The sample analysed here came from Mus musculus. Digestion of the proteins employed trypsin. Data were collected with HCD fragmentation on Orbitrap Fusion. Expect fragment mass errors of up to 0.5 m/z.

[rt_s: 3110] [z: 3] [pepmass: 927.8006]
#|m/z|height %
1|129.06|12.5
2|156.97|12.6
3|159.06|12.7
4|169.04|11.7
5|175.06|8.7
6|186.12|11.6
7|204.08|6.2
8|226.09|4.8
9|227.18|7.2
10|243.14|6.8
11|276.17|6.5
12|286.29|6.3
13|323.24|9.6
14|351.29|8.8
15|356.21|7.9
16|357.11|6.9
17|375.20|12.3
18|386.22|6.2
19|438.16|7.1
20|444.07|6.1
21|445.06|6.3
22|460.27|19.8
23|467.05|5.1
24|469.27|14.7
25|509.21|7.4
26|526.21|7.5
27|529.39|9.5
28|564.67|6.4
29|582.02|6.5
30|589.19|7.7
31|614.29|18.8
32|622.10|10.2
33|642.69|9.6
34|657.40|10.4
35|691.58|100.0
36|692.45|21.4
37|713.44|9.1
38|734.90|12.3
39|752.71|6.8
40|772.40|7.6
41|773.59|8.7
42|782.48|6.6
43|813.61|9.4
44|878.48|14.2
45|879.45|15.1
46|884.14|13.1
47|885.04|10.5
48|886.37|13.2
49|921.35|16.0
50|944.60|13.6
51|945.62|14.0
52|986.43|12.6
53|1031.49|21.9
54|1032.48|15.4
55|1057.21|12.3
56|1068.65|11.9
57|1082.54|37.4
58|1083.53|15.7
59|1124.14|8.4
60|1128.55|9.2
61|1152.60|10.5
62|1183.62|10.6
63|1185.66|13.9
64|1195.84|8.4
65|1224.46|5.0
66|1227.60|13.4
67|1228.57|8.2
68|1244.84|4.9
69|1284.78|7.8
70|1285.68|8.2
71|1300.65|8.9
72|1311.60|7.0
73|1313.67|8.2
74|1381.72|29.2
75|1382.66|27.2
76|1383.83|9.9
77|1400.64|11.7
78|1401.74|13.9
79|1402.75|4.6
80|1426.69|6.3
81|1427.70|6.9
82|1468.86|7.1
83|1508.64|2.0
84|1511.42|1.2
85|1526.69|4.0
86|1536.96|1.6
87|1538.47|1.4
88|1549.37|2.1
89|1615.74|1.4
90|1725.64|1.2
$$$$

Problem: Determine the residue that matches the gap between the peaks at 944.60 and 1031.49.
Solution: A gap of 86.89 fits serine (S), residue mass 87.03.

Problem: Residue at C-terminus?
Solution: Lysine [K].

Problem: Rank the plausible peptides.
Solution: NKIIADDSEAANASPGPVSSGSPLQVEK, 99%

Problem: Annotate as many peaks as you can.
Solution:
ion	m/z
y1-H2O	129.06
b2-NH3	226.09
b2	243.14
y2	276.17
b3	356.21
y3	375.20
b4	469.27
b10++	529.39
b11++	564.67
y12++	614.29
b12++	622.10
b13++	657.40
y14++	691.58
y6	713.44
y15++	734.90
y7-H2O	782.48
y9	944.60
b9	986.43
y10	1031.49
y10 iso1	1032.48
b11	1128.55
b12-H2O	1224.46
y12	1227.60
y12 iso1	1228.57
y13	1284.78
b13	1313.67
y14	1381.72
b14	1400.64
y15	1468.86

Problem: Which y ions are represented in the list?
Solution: y2, y3, y6, y9, y10, y12, y13, y14 and y15.

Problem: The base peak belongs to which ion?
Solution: The peak at m/z 691.58 is assigned to y14++, which represents the last 14 residues (PGPVSSGSPLQVEK), charge 2+.

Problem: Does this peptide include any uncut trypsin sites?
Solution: 1 altogether: after K2.